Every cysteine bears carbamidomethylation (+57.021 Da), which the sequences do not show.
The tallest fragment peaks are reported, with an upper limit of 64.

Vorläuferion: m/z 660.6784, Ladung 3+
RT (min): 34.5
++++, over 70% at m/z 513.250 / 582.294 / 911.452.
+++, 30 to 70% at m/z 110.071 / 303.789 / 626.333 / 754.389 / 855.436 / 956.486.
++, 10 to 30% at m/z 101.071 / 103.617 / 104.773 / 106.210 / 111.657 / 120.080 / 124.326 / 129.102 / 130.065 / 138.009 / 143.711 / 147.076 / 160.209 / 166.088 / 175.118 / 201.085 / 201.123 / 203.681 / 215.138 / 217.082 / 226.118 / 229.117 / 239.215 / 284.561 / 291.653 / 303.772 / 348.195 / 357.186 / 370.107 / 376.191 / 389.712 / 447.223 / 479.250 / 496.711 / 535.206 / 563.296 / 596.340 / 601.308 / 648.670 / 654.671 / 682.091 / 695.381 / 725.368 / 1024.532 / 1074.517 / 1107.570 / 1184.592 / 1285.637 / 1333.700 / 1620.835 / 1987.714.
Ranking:
1) RAEPQITDLTTQLHNSR (secure, 99%)
Mods: none
Theoretical neutral mass: 1979.0185 Da
Mass error: -2.6 ppm
Bonds covered: 12 of 16
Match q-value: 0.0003
Neutral mass: 1979.013 Da
Fragment matches: immonium Q 101.07 | immonium H 110.07 | y1 175.12 | int AE 201.09 | int DL-CO 201.12 | int IT 215.14 | int TD 217.08 | int PQ 226.12 | int DL 229.12 | b5(2+) 291.65 | b6(2+) 348.20 | b3 357.19 | y3 376.19 | b7-H2O(2+) 389.71 | b8-H2O(2+) 447.22 | y4 513.25 | b10(2+) 563.30 | b5 582.29 | y5 626.33 | parent-H2O(3+) 654.67 | b6 695.38 | y6 754.39 | y7 855.44 | b8 911.45 | y8 956.49 | b9 1024.53 | b10-H2O 1107.57 | y10 1184.59 | y11 1285.64

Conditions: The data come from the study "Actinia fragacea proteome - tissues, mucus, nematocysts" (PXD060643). Sample origin: Actinia fragacea. Conditions of this sample: extract: SDT buffer protein extract, trypsin digest. Digested with trypsin. The peptide ions were fragmented by HCD; the mass spectrometer was Q Exactive HF.